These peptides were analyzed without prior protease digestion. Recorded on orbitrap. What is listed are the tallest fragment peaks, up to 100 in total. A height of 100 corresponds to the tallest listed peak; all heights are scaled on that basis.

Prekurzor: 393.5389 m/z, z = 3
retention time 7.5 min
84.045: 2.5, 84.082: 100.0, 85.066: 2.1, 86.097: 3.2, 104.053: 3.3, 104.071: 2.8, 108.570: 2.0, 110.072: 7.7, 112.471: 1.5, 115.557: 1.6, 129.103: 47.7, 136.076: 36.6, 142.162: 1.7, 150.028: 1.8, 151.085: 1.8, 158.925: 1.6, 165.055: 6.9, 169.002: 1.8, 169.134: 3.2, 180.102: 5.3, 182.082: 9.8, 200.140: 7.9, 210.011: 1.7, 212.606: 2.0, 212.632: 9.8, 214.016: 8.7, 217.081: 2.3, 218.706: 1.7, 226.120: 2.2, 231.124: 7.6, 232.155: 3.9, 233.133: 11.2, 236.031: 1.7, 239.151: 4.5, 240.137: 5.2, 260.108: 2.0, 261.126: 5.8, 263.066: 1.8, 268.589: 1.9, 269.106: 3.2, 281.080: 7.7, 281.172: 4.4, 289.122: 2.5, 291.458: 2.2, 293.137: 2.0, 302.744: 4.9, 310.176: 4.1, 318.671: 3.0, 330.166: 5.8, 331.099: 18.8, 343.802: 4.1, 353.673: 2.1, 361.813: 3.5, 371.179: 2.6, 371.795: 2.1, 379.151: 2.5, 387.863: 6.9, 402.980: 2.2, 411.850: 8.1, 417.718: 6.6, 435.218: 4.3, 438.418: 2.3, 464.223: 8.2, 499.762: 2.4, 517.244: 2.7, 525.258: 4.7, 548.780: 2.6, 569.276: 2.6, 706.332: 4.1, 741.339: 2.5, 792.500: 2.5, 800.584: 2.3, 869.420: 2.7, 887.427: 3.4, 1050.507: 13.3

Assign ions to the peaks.
182.082 -> y_1 | 310.176 -> y_2 | 569.276 -> y_4 | 706.332 -> y_5 | 353.673 -> y_5(2+) | 417.718 -> y_6(2+) | 1050.507 -> y_8 | 869.420 -> b_7 | 435.218 -> b_7(2+) | 517.244 -> y_8-17(2+) | 387.863 -> precursor-17(3+) | 525.258 -> KHMQ internal | 84.045 -> Imm-Q-17 | 84.082 -> Imm-K-17 | 104.053 -> Imm-M | 110.072 -> Imm-H | 136.076 -> Imm-Y

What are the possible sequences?
KTDKHMQKY
Match confidence: 99%

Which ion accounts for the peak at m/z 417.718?
For m/z 417.718, the assignment is y_6(2+): the last 6 residues (KHMQKY), charge 2+.